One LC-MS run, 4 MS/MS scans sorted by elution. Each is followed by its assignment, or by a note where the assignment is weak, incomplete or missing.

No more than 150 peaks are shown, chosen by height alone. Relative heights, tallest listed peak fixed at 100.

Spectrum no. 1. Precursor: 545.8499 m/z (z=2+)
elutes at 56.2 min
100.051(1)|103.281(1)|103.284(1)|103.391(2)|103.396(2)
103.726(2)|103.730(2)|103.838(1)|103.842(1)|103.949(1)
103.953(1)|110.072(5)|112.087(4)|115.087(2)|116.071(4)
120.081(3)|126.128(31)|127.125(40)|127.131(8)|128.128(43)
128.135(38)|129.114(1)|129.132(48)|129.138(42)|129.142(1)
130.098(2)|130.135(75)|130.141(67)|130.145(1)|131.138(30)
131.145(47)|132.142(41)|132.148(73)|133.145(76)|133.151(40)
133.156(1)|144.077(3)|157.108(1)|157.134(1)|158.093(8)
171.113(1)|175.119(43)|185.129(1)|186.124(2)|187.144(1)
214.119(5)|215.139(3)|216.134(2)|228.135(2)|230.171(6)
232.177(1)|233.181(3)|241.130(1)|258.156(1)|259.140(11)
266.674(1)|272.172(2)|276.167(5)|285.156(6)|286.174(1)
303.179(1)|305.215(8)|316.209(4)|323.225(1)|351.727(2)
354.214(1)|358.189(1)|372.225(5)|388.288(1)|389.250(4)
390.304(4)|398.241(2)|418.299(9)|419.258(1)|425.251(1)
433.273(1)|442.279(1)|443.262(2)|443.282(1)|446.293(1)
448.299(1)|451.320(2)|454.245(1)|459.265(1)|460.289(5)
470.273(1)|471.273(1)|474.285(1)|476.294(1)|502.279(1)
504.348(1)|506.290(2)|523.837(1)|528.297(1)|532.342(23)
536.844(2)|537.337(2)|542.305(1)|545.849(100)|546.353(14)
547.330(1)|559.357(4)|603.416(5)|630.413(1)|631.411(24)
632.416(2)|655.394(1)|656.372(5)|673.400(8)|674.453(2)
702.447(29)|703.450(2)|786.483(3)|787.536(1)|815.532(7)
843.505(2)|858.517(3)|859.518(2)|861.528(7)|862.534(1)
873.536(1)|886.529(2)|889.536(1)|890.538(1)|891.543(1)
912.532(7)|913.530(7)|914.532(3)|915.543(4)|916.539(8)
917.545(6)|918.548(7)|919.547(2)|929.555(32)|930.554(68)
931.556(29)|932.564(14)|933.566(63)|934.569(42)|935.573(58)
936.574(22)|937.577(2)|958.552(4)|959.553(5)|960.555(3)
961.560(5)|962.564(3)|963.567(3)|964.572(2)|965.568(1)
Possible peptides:
1. (+304.21)-LNVALTR (low)
2. (+304.21)-LNVAITR (low)
Mass alone cannot separate the I and L versions.
Ion assignments (first sequence): 112.087 (imm R-17); 126.128 (reporter); 127.125 (reporter); 127.131 (reporter); 128.128 (reporter); 128.135 (reporter); 129.114 (imm R); 129.132 (reporter); 129.138 (reporter); 129.142 (reporter); 130.135 (reporter); 130.141 (reporter); 130.145 (reporter); 131.138 (reporter); 131.145 (reporter); 132.142 (reporter); 132.148 (reporter); 133.145 (reporter); 133.151 (reporter); 133.156 (reporter); 157.108 (y1-18); 158.093 (y1-17); 175.119 (y1); 258.156 (y2-18); 259.140 (y2-17); 276.167 (y2); 285.156 (internal-NVA); 286.174 (internal-ALT); 305.215 (cleaved tag); 372.225 (y3-17); 389.250 (y3); 390.304 (a1); 398.241 (internal-NVAL); 418.299 (b1); 442.279 (y4-18); 443.262 (y4-17); 460.289 (y4); 504.348 (a2); 532.342 (b2); 536.844 (precursor-18^2+); 537.337 (precursor-17^2+); 545.849 (precursor^2+); 546.353 (precursor^2+ M+1); 559.357 (y5); 603.416 (a3); 631.411 (b3); 632.416 (b3 M+1); 655.394 (y6-18); 656.372 (y6-17); 673.400 (y6); 674.453 (a4); 702.447 (b4); 703.450 (b4 M+1); 787.536 (a5); 815.532 (b5)

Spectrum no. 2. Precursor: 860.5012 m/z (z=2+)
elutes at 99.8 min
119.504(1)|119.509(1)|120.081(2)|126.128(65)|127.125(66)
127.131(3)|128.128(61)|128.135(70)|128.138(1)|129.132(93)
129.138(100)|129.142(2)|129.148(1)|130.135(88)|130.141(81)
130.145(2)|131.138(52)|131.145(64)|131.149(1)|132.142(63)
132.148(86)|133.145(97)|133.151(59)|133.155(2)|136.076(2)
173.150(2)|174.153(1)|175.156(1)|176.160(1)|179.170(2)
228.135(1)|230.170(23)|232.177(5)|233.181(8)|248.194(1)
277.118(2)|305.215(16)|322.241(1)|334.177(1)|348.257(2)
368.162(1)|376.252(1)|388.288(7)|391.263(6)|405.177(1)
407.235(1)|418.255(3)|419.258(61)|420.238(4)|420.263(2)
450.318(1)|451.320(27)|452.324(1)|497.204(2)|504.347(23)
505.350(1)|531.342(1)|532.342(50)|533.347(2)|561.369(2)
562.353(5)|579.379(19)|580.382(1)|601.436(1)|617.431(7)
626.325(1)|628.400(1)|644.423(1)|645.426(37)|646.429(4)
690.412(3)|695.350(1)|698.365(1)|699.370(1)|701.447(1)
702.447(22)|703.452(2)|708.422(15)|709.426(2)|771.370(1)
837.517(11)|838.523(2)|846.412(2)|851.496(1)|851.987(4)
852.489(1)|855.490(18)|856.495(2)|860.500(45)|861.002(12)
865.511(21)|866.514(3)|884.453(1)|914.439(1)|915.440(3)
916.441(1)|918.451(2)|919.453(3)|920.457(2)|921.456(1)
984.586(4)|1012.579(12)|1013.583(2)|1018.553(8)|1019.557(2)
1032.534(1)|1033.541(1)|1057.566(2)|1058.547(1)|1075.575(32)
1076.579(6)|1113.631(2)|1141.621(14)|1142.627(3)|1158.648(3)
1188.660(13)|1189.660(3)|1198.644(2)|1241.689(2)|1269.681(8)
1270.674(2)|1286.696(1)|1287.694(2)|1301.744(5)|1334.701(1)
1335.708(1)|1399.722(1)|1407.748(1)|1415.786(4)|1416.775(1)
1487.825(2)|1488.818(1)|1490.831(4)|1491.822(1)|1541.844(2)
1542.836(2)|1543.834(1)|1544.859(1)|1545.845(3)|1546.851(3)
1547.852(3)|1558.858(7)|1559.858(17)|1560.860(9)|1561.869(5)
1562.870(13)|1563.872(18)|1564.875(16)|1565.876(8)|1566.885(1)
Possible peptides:
1. (+304.21)-NIIGYFEQK(+304.21) (high)
Ion assignments: 120.081 (imm F); 126.128 (reporter); 127.125 (reporter); 127.131 (reporter); 128.128 (reporter); 128.135 (reporter); 128.138 (reporter); 129.132 (reporter); 129.138 (reporter); 129.142 (reporter); 130.135 (reporter); 130.141 (reporter); 130.145 (reporter); 131.138 (reporter); 131.145 (reporter); 131.149 (reporter); 132.142 (reporter); 132.148 (reporter); 133.145 (reporter); 133.151 (reporter); 133.155 (reporter); 136.076 (imm Y); 277.118 (internal-FE); 305.215 (cleaved tag); 334.177 (internal-IGY); 368.162 (internal-GYF); 391.263 (a1); 405.177 (internal-FEQ); 419.258 (b1); 420.263 (b1 M+1); 451.320 (y1); 452.324 (y1 M+1); 497.204 (internal-GYFE); 504.347 (a2); 505.350 (a2 M+1); 532.342 (b2); 533.347 (b2 M+1); 561.369 (y2-18); 562.353 (y2-17); 579.379 (y2); 580.382 (y2 M+1); 617.431 (a3); 628.400 (b3-17); 645.426 (b3); 646.429 (b3 M+1); 690.412 (y3-18); 702.447 (b4); 703.452 (b4 M+1); 708.422 (y3); 709.426 (y3 M+1); 837.517 (a5); 838.523 (a5 M+1); 851.496 (precursor-18^2+); 851.987 (precursor-17^2+); 852.489 (precursor-17^2+ M+1); 855.490 (y4); 856.495 (y4 M+1); 860.500 (precursor^2+); 861.002 (precursor^2+ M+1); 865.511 (b5); 866.514 (b5 M+1); 984.586 (a6); 1012.579 (b6); 1013.583 (b6 M+1); 1018.553 (y5); 1019.557 (y5 M+1); 1057.566 (y6-18); 1058.547 (y6-17); 1075.575 (y6); 1076.579 (y6 M+1); 1113.631 (a7); 1141.621 (b7); 1142.627 (b7 M+1); 1188.660 (y7); 1189.660 (y7 M+1); 1241.689 (a8); 1269.681 (b8); 1270.674 (b8 M+1); 1301.744 (y8)

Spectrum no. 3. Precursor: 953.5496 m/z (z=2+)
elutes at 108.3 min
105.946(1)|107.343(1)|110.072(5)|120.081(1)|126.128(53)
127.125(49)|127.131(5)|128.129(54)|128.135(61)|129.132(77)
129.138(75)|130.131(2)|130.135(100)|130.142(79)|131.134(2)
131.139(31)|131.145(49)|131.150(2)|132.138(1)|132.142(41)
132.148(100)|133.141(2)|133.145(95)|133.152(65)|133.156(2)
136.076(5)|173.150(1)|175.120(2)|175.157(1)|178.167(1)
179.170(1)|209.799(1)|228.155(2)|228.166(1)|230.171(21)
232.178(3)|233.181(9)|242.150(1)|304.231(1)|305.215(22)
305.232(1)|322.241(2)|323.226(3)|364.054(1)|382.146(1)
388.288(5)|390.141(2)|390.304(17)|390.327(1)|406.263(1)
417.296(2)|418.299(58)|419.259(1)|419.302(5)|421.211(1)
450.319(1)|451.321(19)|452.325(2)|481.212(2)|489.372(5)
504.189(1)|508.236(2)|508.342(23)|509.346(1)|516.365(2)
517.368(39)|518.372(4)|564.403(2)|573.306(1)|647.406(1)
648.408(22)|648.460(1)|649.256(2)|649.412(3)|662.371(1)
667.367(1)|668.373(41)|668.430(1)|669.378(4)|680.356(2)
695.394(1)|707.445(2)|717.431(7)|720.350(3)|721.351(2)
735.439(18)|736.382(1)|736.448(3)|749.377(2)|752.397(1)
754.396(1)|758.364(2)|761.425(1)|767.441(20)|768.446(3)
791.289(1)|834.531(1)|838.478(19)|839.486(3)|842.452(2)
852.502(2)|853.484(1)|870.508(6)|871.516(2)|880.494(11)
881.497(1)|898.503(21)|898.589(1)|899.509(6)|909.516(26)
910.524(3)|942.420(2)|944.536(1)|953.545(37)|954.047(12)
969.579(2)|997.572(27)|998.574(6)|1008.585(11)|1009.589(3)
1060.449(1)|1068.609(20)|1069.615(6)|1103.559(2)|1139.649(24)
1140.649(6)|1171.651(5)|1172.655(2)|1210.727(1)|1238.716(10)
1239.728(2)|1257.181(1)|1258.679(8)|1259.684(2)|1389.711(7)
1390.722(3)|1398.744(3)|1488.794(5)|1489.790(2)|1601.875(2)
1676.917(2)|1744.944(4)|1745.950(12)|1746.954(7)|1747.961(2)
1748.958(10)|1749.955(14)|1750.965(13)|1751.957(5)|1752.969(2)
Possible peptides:
1. (+304.21)-LVMSYVAAVC(+57.02)GK(+304.21) (fairly high)
Ion assignments: 126.128 (reporter); 127.125 (reporter); 127.131 (reporter); 128.129 (reporter); 128.135 (reporter); 129.132 (reporter); 129.138 (reporter); 130.131 (reporter); 130.135 (reporter); 130.142 (reporter); 131.134 (reporter); 131.139 (reporter); 131.145 (reporter); 131.150 (reporter); 132.138 (reporter); 132.142 (reporter); 132.148 (reporter); 133.141 (reporter); 133.145 (reporter); 133.152 (reporter); 133.156 (reporter); 136.076 (imm Y); 242.150 (internal-VAA); 305.215 (cleaved tag); 382.146 (internal-MSY); 390.304 (a1); 418.299 (b1); 419.302 (b1 M+1); 421.211 (internal-SYVA); 451.321 (y1); 452.325 (y1 M+1); 481.212 (internal-VMSY); 489.372 (a2); 508.342 (y2); 509.346 (y2 M+1); 517.368 (b2); 518.372 (b2 M+1); 648.408 (b3); 649.412 (b3 M+1); 668.373 (y3); 669.378 (y3 M+1); 707.445 (a4); 717.431 (b4-18); 735.439 (b4); 736.382 (y11-17^2+); 736.448 (b4 M+1); 767.441 (y4); 768.446 (y4 M+1); 838.478 (y5); 839.486 (y5 M+1); 870.508 (a5); 871.516 (a5 M+1); 880.494 (b5-18); 881.497 (b5-18 M+1); 898.503 (b5); 899.509 (b5 M+1); 909.516 (y6); 910.524 (y6 M+1); 944.536 (precursor-18^2+); 953.545 (precursor^2+); 954.047 (precursor^2+ M+1); 969.579 (a6); 997.572 (b6); 998.574 (b6 M+1); 1008.585 (y7); 1009.589 (y7 M+1); 1068.609 (b7); 1069.615 (b7 M+1); 1139.649 (b8); 1140.649 (b8 M+1); 1171.651 (y8); 1172.655 (y8 M+1); 1210.727 (a9); 1238.716 (b9); 1239.728 (b9 M+1); 1258.679 (y9); 1259.684 (y9 M+1); 1389.711 (y10); 1390.722 (y10 M+1); 1398.744 (b10); 1488.794 (y11); 1489.790 (y11 M+1)

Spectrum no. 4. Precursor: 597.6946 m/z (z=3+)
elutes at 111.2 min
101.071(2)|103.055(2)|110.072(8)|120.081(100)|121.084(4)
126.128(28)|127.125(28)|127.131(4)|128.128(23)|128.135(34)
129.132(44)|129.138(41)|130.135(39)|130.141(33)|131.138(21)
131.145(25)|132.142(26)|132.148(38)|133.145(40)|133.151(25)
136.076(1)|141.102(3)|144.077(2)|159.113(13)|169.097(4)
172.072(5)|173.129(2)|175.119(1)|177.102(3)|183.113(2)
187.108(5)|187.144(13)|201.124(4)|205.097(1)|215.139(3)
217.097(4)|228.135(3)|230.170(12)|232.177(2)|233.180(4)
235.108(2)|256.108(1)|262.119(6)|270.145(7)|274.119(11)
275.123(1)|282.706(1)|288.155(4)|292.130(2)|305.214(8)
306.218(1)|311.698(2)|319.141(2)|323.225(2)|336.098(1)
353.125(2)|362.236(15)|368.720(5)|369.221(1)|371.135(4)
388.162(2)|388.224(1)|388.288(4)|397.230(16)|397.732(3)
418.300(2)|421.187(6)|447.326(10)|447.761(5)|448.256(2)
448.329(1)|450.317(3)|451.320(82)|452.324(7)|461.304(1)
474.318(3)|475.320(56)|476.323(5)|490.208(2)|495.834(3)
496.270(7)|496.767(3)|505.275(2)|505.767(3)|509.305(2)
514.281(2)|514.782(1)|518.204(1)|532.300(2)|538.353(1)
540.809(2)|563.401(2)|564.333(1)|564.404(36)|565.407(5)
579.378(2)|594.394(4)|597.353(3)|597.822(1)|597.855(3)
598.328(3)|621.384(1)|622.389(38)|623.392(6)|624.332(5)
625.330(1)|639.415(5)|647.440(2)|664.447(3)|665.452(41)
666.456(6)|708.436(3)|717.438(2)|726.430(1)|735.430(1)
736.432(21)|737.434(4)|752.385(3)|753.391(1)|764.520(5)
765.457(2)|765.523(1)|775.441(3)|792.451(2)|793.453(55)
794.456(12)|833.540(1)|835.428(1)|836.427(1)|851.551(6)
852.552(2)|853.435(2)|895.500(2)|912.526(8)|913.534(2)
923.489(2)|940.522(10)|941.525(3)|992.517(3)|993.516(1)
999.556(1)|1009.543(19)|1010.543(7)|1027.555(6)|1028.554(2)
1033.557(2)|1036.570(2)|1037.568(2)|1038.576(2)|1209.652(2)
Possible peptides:
1. (+304.21)-GIFNGFSVTLK(+304.21) (high)
Ion assignments: 120.081 (imm F); 121.084 (imm F M+1); 126.128 (reporter); 127.125 (reporter); 127.131 (reporter); 128.128 (reporter); 128.135 (reporter); 129.132 (reporter); 129.138 (reporter); 130.135 (reporter); 130.141 (reporter); 131.138 (reporter); 131.145 (reporter); 132.142 (reporter); 132.148 (reporter); 133.145 (reporter); 133.151 (reporter); 144.077 (internal-NG-28); 159.113 (internal-SV-28); 169.097 (internal-SV-18); 172.072 (internal-NG); 173.129 (internal-VT-28); 177.102 (internal-GF-28); 183.113 (internal-VT-18); 187.108 (internal-SV); 187.144 (internal-TL-28); 201.124 (internal-VT); 205.097 (internal-GF); 215.139 (internal-TL); 217.097 (internal-FS-18); 235.108 (internal-FS); 262.119 (internal-FN); 270.145 (internal-SVT-18); 274.119 (internal-GFS-18); 275.123 (internal-GFS-18 M+1); 282.706 (y2^2+); 288.155 (internal-SVT); 292.130 (internal-GFS); 305.214 (cleaved tag); 306.218 (cleaved tag M+1); 319.141 (internal-FNG); 362.236 (b1); 447.326 (a2); 448.329 (a2 M+1); 451.320 (y1); 452.324 (y1 M+1); 475.320 (b2); 476.323 (b2 M+1); 564.404 (y2); 565.407 (y2 M+1); 594.394 (a3); 622.389 (b3); 623.392 (b3 M+1); 647.440 (y3-18); 665.452 (y3); 666.456 (y3 M+1); 708.436 (a4); 736.432 (b4); 737.434 (b4 M+1); 764.520 (y4); 765.457 (a5); 765.523 (y4 M+1); 775.441 (b5-18); 793.453 (b5); 794.456 (b5 M+1); 833.540 (y5-18); 851.551 (y5); 852.552 (y5 M+1); 912.526 (a6); 913.534 (a6 M+1); 923.489 (b6-17); 940.522 (b6); 941.525 (b6 M+1); 999.556 (a7); 1009.543 (b7-18); 1010.543 (b7-18 M+1); 1027.555 (b7); 1028.554 (b7 M+1); 1209.652 (b9-18)

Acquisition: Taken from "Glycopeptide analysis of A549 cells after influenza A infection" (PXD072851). Sample conditions: organism: Homo sapiens; influenza A virus; strain: A549; material: cells; fraction: F13. The digestion used trypsin. Acquired with HCD fragmentation.